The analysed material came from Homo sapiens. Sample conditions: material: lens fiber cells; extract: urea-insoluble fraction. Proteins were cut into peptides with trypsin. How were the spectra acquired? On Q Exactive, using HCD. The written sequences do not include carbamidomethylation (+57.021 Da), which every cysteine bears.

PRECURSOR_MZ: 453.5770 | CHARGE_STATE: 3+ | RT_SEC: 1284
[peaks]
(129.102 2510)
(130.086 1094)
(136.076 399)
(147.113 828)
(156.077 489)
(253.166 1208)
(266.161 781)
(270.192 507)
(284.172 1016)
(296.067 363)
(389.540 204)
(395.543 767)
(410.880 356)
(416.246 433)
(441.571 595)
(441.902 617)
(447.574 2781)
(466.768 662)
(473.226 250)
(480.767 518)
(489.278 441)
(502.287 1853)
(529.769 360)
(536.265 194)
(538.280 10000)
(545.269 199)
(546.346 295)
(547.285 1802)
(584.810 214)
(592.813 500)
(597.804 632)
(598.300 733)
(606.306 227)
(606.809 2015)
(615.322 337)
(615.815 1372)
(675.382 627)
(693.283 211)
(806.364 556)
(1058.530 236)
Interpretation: LRLYEREDHK
Reliability: 0.99
PTMs: none
Calculated mass: 1357.7102 Da
Precursor error: -0.8 ppm
Explained intensity: 69%
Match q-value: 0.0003
Taxon: Homo sapiens
Neutral mass: 1357.709 Da
Peak assignments: y1-H2O 129.102, y1-NH3 130.086, immonium Y 136.076, y1 147.113, b2-NH3 253.166, y2-H2O 266.161, b2 270.192, y2 284.172, b6++ 416.246, precursor-H2O+++ 447.574, b7++ 480.767, b8-NH3++ 529.769, y8-H2O++ 536.265, b8++ 538.280, y8++ 545.269, b9-H2O++ 597.804, b9-NH3++ 598.300, b9++ 606.809, b5 675.382, b8-NH3 1058.530